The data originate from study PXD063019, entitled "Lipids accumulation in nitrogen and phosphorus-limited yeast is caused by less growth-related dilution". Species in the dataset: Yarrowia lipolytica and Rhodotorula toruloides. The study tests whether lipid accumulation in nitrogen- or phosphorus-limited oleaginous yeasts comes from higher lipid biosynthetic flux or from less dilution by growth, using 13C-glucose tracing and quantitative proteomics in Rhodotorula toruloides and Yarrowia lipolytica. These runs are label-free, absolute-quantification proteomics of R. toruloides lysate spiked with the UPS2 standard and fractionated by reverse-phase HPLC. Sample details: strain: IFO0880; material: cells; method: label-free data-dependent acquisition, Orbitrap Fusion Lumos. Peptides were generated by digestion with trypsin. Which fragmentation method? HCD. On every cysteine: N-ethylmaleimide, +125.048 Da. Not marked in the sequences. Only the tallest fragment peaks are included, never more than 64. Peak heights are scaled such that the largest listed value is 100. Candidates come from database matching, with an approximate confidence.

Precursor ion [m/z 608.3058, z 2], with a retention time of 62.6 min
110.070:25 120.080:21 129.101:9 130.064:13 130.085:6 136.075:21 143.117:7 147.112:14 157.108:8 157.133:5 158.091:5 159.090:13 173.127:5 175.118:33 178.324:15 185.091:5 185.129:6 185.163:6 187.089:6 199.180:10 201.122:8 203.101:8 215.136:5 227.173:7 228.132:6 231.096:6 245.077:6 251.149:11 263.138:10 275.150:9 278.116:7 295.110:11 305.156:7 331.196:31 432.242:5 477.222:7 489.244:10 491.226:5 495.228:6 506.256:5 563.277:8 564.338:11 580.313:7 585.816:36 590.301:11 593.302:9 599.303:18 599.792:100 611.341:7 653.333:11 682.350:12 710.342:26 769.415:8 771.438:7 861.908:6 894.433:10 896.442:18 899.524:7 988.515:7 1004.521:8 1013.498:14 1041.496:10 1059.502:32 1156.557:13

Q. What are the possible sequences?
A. RYWGFPSFR
Conf.: 99%
Lower-ranked matches: none

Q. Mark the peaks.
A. 120.08 [immonium F]; 136.08 [immonium Y]; 157.11 [y1-H2O]; 158.09 [y1-NH3]; 159.09 [immonium W]; 175.12 [y1]; 185.09 [internal PS]; 305.16 [y2-NH3]; 489.24 [y4-NH3]; 506.26 [b3]; 563.28 [b4]; 599.30 [parent-H2O^2]; 599.79 [parent-NH3^2]; 653.33 [y5]; 682.35 [a5]; 710.34 [b5]; 894.43 [b7]; 896.44 [y7]; 1013.50 [a8]; 1041.50 [b8]; 1059.50 [y8]

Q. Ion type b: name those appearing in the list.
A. b3, b4, b5, b7 and b8.

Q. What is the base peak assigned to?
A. Identity of m/z 599.792: parent-NH3^2 - the whole peptide after loss of ammonia.

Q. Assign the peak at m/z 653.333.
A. Peak m/z 653.333 -> y5: the last 5 residues (FPSFR), charge 1+.